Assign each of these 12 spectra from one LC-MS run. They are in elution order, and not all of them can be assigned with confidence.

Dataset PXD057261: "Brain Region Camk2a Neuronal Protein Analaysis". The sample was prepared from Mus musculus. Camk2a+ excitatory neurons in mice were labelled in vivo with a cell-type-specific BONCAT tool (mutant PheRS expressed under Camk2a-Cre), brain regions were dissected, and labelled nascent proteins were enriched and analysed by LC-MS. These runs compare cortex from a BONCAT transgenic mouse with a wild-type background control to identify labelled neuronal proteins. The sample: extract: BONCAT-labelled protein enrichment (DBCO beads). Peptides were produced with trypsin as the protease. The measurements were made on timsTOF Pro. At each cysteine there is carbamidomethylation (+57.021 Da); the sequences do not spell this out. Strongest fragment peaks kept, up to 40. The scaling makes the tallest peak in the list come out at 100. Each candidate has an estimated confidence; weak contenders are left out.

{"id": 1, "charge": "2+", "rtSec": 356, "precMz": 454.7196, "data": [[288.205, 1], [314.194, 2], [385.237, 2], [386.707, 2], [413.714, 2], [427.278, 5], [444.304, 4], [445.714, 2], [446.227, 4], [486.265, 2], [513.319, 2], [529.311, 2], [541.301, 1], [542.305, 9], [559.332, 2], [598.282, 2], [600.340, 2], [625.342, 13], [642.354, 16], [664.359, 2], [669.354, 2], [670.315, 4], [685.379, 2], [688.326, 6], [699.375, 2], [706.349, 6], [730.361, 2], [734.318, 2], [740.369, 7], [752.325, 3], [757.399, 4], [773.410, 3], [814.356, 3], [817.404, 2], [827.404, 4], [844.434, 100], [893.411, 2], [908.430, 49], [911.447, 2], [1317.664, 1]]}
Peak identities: {"444.304": "y3 +LRR", "559.332": "y4 +D", "734.318": "b6", "314.194": "y2-NH3", "427.278": "y3-NH3", "542.305": "y4-NH3", "757.399": "y6-CH4SO", "670.315": "b6-CH4SO", "445.714": "parent-H2O++", "908.430": "parent"}
Peptide candidates:
* SDM[Oxidation]DLRR (confidence 0.90)
Monoisotopic mass: 907.4182 Da | Residues whose order the peaks leave open: S1-M3, L5-R6

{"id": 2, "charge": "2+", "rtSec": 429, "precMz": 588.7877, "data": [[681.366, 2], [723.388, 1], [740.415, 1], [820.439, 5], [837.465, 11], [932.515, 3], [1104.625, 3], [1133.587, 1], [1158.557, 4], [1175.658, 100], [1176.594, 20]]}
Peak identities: {"932.515": "y8"}
Peptide candidates:
* EDNYRGPAVR (confidence 0.60)

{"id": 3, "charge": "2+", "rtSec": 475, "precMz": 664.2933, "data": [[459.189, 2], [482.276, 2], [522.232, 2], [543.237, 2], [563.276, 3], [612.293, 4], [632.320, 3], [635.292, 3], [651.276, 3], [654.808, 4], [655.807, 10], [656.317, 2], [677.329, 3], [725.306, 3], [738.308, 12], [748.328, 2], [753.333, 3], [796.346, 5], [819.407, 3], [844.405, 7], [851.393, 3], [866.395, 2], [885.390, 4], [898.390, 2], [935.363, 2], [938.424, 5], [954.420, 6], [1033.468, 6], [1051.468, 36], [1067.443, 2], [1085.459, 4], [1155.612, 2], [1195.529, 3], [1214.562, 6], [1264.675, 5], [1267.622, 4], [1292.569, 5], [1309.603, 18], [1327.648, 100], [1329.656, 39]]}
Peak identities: {"522.232": "y4", "651.276": "y5 +E", "738.308": "y6 +S", "851.393": "y7 +I", "938.424": "y8 +S", "1085.459": "y9 +M[Oxidation]", "543.237": "y9++", "1067.443": "y9-H2O", "459.189": "b4-H2O"}
Peptide candidates:
* LEM[Oxidation]SISESCQK (confidence 0.90)
Monoisotopic mass: 1326.5796 Da | Protein: Transmembrane protein 132B (Tmem132b, F7BAB2) | Taxon: Mus musculus | Residues whose order the peaks leave open: L1-E2, S8-K11

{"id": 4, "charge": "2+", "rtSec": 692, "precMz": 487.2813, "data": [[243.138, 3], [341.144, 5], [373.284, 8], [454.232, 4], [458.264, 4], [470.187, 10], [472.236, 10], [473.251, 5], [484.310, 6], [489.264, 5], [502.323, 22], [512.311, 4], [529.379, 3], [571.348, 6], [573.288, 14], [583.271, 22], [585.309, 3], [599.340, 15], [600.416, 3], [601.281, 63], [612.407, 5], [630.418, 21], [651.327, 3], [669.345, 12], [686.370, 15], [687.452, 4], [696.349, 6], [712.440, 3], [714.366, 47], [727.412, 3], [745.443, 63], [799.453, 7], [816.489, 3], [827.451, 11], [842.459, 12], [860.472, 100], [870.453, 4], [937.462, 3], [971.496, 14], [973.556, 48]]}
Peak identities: {"373.284": "y3 +LLK", "502.323": "y4 +E", "630.418": "y5 +K", "745.443": "y6 +D", "860.472": "y7 +D", "472.236": "b4", "601.281": "b5 +E", "714.366": "b6 +L", "827.451": "b7 +L", "484.310": "y4-H2O", "612.407": "y5-H2O", "842.459": "y7-H2O", "454.232": "b4-H2O", "583.271": "b5-H2O", "696.349": "b6-H2O", "573.288": "a5", "686.370": "a6", "799.453": "a7", "973.556": "parent"}
Peptide candidates:
* LDDKELLK (confidence 0.95)
Monoisotopic mass: 972.5492 Da | Protein: Rab3 GTPase-activating protein non-catalytic subunit (Rab3gap2, Q8BMG7) | Taxon: Mus musculus | Residues whose order the peaks leave open: none

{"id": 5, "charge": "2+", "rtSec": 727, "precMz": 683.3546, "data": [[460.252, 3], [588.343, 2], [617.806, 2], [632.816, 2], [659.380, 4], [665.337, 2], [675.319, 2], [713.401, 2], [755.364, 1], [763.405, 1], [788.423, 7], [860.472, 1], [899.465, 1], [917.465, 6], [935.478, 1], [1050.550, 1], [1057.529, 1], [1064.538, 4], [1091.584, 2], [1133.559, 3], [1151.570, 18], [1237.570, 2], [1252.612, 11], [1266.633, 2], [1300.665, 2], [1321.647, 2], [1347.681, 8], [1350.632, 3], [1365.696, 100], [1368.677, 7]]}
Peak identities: {"460.252": "y4", "588.343": "y5 +K", "659.380": "y6 +A", "788.423": "y7 +E", "917.465": "y8 +E", "1064.538": "y9 +F", "1151.570": "y10 +S", "1252.612": "y11 +T", "1133.559": "y10-H2O", "617.806": "y11-H2O++", "1365.696": "parent"}
Peptide candidates:
* ITSFEEAKGLDR (confidence 0.99)
Monoisotopic mass: 1364.6936 Da | Protein: Protein phosphatase 3 catalytic subunit alpha (Ppp3ca, P63328) | Taxon: Mus musculus | Residues whose order the peaks leave open: G9-R12

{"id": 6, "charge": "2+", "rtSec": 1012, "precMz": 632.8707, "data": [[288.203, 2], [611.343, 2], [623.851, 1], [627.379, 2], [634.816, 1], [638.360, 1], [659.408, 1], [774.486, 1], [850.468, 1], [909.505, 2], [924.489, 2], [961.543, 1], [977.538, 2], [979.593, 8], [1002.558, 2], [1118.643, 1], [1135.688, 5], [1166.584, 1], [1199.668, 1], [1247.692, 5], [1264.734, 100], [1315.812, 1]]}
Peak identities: {"288.203": "y2 +IR", "627.379": "y5 +PIE", "979.593": "y9", "1135.688": "y10 +R", "638.360": "b6", "977.538": "b9 +PIE", "1264.734": "parent"}
Peptide candidates:
* ERPAAIPIEIR (confidence 0.90)
Monoisotopic mass: 1263.7299 Da | Protein: Serine/threonine-protein kinase 38-like (Stk38l, Q7TSE6) | Taxon: Mus musculus | Residues whose order the peaks leave open: P3-I6, P7-E9, I10-R11

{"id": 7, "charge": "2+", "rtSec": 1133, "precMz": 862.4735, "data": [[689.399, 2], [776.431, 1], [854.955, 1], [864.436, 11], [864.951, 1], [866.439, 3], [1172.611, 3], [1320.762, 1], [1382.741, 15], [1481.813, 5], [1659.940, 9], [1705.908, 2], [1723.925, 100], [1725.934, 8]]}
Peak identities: {"1172.611": "y10", "1382.741": "y12 +PL", "1481.813": "y13 +V", "689.399": "b6", "776.431": "b7 +S"}
Peptide candidates:
* IEVPLHSLM[Oxidation]AQTQLK (confidence 0.90)
Monoisotopic mass: 1722.9338 Da | Protein: Heat shock protein 105 kDa (Hsph1, Q61699) | Taxon: Mus musculus | Residues whose order the peaks leave open: I1-E2, P4-L5, L8-K15

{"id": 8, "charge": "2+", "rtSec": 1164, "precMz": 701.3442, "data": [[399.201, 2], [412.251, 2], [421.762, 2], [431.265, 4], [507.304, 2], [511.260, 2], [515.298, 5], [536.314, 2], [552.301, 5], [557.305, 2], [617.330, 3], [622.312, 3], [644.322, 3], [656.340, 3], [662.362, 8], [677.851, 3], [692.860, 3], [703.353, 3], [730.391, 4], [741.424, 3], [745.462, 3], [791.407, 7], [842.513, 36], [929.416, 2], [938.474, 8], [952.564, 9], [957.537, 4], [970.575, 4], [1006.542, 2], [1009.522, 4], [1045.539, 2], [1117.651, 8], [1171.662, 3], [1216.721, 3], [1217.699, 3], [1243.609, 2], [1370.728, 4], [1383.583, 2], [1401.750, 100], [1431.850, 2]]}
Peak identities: {"515.298": "y4", "662.362": "y5 +F", "791.407": "y6 +E", "938.474": "y7 +F", "1009.522": "y8 +A", "1243.609": "y10 +SF", "622.312": "y10++"}
Peptide candidates:
* SASFAFEFPKDR (confidence 0.90)
Monoisotopic mass: 1400.6725 Da | Protein: Inactive tyrosine-protein kinase PRAG1 (Prag1, Q571I4) | Taxon: Mus musculus | Residues whose order the peaks leave open: S1-A2, S3-F4, P9-R12

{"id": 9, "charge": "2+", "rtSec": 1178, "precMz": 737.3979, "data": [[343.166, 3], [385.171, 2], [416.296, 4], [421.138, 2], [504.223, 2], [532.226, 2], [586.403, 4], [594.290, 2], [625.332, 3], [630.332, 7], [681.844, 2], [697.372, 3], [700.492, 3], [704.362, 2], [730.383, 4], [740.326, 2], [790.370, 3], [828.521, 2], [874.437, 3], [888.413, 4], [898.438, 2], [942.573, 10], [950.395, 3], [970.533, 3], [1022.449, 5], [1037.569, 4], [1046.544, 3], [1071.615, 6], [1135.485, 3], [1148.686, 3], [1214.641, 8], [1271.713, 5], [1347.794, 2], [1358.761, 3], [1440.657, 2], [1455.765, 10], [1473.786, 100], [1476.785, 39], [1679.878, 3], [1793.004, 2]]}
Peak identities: {"416.296": "y3 +LKR", "586.403": "y5 +AV", "828.521": "y7 +EI", "942.573": "y8 +N", "1071.615": "y9 +E", "1271.713": "y11 +SL", "1358.761": "y12 +S", "532.226": "b5", "385.171": "b4-H2O", "1473.786": "parent"}
Peptide candidates:
* DSSLENEIAVLKR (confidence 0.90)
Monoisotopic mass: 1472.7835 Da | Protein: Calcium/calmodulin-dependent protein kinase type 1G (Camk1g, Q91VB2) | Taxon: Mus musculus | Residues whose order the peaks leave open: S3-L4, E7-I8, A9-V10, L11-R13

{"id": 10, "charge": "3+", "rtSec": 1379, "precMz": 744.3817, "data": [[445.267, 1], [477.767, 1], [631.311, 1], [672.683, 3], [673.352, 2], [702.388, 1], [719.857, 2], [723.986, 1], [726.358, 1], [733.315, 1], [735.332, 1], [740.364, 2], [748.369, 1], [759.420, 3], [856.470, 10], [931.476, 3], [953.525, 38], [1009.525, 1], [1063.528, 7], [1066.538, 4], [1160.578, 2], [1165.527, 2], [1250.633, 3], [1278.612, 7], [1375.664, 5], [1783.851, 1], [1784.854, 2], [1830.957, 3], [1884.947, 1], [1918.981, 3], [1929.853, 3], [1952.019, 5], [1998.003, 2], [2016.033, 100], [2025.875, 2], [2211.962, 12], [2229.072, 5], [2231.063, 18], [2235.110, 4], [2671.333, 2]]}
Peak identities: {"759.420": "y7", "856.470": "y8 +P", "953.525": "y9 +P", "1918.981": "y17", "2016.033": "y18 +P", "672.683": "y18+++", "1165.527": "b10", "1278.612": "b11 +L", "1375.664": "b12 +P"}
Peptide candidates:
* SQPSYDRPSFLPPGPGLM[Oxidation]LR (confidence 0.90)
Monoisotopic mass: 2230.1205 Da | Protein: SH3 and multiple ankyrin repeat domains protein 1 (Shank1, D3YZU1) | Taxon: Mus musculus | Residues whose order the peaks leave open: S1-Q2, S4-F10, G14-R20

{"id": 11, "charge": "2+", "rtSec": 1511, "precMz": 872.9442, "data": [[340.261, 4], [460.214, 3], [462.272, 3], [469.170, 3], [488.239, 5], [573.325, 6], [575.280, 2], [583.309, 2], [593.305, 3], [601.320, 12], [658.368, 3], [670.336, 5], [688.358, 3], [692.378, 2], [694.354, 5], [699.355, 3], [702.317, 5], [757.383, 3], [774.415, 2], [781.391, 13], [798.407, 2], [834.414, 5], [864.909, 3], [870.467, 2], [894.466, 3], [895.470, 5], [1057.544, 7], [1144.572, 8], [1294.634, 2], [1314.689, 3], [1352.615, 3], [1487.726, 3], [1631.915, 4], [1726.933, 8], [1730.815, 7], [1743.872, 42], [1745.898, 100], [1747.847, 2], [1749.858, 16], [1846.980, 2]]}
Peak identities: {"462.272": "y4", "593.305": "y5 +M", "694.354": "y6 +T", "781.391": "y7 +S", "894.466": "y8 +L", "1057.544": "y9 +Y", "1144.572": "y10 +S", "1314.689": "y12 +GL", "488.239": "b5", "601.320": "b6 +L", "688.358": "b7 +S", "699.355": "y13-H2O++", "583.309": "b6-H2O", "670.336": "b7-H2O", "1352.615": "b13-H2O", "573.325": "a6"}
Peptide candidates:
* ITDTGLSYLSTMSSLR (confidence 0.99)
Monoisotopic mass: 1743.8713 Da | Protein: F-box/LRR-repeat protein 16 (Fbxl16, A2RT62) | Taxon: Mus musculus | Residues whose order the peaks leave open: I1-T4, S13-R16

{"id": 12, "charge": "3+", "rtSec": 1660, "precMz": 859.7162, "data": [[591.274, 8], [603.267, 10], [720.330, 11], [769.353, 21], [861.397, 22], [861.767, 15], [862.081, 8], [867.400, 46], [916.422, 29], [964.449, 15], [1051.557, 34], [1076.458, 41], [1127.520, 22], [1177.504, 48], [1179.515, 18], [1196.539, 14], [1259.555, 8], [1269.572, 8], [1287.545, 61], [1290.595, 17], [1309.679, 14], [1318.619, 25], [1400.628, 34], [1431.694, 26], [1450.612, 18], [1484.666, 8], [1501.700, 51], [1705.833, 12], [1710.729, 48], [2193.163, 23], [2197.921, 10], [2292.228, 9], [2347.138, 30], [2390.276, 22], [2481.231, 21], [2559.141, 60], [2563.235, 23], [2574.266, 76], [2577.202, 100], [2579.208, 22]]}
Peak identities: {"769.353": "y6", "916.422": "y7 +F", "1076.458": "y8 +C", "1177.504": "y9 +T", "1290.595": "y10 +L", "1450.612": "y11 +C", "1710.729": "y13 +PY", "720.330": "b6", "867.400": "b7 +F", "964.449": "b8 +P", "1127.520": "b9 +Y", "1287.545": "b10 +C", "1400.628": "b11 +L", "1484.666": "b12-NH3", "1259.555": "a10"}
Peptide candidates:
* FTARDEFPYCLTCFCDLYAK (confidence 0.90)
Monoisotopic mass: 2576.1174 Da | Protein: Four and a half LIM domains protein 2 (Fhl2, O70433) | Taxon: Mus musculus | Residues whose order the peaks leave open: F1-E6, C15-K20